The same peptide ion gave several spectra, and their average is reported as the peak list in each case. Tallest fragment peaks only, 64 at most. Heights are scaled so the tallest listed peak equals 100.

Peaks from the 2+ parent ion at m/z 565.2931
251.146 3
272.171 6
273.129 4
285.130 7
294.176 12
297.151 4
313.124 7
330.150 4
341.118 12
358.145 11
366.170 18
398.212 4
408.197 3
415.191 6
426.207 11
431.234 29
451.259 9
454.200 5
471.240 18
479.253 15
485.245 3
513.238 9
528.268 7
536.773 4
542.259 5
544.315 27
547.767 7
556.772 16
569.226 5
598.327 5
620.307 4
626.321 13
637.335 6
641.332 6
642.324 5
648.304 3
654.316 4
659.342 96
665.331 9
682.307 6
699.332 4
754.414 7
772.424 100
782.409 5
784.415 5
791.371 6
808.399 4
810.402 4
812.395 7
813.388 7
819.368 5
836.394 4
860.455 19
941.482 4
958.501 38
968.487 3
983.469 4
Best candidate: GNWLDLHFK (0.99)
Mods: none
Molecular formula: C54H76N14O13
Calculated monoisotopic mass: 1128.5716 Da
Intensity explained: 73%
Bonds covered: 8 of 8
Residues whose order the peaks leave open: none
Fragment matches:
251.146 3 int. LH
272.171 6 unassigned
273.129 4 unassigned
285.130 7 int. HF
294.176 12 y2
297.151 4 unassigned
313.124 7 unassigned
330.150 4 a3
341.118 12 b3-NH3
358.145 11 b3
366.170 18 int. DLH
398.212 4 int. LHF
408.197 3 unassigned
415.191 6 int. WLD
426.207 11 unassigned
431.234 29 y3
451.259 9 unassigned
454.200 5 b4-NH3
471.240 18 unassigned
479.253 15 int. LDLH
485.245 3 unassigned
513.238 9 int. DLHF
528.268 7 y8-NH3^2
536.773 4 y8^2
542.259 5 unassigned
544.315 27 y4
547.767 7 unassigned
556.772 16 p-NH3^2
569.226 5 b5-NH3
598.327 5 unassigned
620.307 4 unassigned
626.321 13 unassigned
637.335 6 unassigned
641.332 6 y5-H2O
642.324 5 y5-NH3
648.304 3 unassigned
654.316 4 unassigned
659.342 96 y5
665.331 9 unassigned
682.307 6 b6-NH3
699.332 4 b6
754.414 7 y6-H2O
772.424 100 y6
782.409 5 unassigned
784.415 5 unassigned
791.371 6 unassigned
808.399 4 a7
810.402 4 unassigned
812.395 7 unassigned
813.388 7 unassigned
819.368 5 b7-NH3
836.394 4 b7
860.455 19 unassigned
941.482 4 y7-NH3
958.501 38 y7
968.487 3 unassigned
983.469 4 b8

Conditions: The sample analysed here came from Zea mays. Fragmentation type: CID.